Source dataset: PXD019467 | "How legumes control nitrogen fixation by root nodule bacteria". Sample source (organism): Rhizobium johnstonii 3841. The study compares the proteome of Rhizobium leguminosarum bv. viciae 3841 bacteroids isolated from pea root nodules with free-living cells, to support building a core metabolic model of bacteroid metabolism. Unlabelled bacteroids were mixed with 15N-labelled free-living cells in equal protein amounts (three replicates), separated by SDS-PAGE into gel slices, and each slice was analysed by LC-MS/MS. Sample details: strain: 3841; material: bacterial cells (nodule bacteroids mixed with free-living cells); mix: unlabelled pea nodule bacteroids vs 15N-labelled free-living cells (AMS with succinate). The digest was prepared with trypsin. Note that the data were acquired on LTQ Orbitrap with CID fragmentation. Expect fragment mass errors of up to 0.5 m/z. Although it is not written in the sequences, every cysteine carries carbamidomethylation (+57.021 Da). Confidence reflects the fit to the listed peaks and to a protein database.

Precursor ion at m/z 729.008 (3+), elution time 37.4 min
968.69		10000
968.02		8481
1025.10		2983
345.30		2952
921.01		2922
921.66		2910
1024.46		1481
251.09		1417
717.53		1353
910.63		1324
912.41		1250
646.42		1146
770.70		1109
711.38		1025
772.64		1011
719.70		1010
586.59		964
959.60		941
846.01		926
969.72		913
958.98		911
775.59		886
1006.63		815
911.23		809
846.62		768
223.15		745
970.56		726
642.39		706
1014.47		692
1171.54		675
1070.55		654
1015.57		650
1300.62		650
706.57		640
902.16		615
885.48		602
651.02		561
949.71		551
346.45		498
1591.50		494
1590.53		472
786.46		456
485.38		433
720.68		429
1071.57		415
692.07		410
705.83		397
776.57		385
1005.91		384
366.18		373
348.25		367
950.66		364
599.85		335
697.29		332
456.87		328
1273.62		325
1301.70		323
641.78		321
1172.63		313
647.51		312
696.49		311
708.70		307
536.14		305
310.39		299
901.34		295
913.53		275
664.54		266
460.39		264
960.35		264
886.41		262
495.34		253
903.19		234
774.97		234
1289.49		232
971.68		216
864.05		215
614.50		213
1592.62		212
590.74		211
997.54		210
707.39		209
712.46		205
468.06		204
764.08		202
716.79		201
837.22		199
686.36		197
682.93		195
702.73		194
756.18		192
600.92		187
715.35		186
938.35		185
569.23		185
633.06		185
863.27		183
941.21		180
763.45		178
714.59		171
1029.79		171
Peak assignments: 345.30 -> y3; 460.39 -> y4; 646.42 -> y5; 775.59 -> y6; 912.41 -> y7; 1070.55 -> y9; 1171.54 -> y10; 586.59 -> y10++; 1300.62 -> y11; 651.02 -> y11++; 772.64 -> y14++; 846.01 -> y15++; 910.63 -> y16++; 968.02 -> y17++; 1024.46 -> y18++; 251.09 -> b2; 366.18 -> b3; 495.34 -> b4; 642.39 -> b5; 786.46 -> b7; 885.48 -> b8; 1014.47 -> b9; 1273.62 -> b12; 770.70 -> b14++; 921.01 -> b16++; 949.71 -> b17++; 958.98 -> y17-H2O++; 348.25 -> b3-H2O; 711.38 -> b6-H2O; 223.15 -> a2; 647.51 -> y5 M+1; 712.46 -> b6-H2O M+1; 776.57 -> y6 M+1; 886.41 -> b8 M+1; 913.53 -> y7 M+1; 1071.57 -> y9 M+1; 1172.63 -> y10 M+1; 1301.70 -> y11 M+1
Peptide call: HIDEFSGVETTGHEWDGIR (secure, 99%)
PTMs: none; Theoretical neutral mass: 2183.9872 Da; Matched intensity: 50%; Backbone bonds with an ion: 15 of 18; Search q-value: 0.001; Precursor neutral mass: 2184.002 Da; Residues whose order the peaks leave open: S6-G7, T11-G12, I18-R19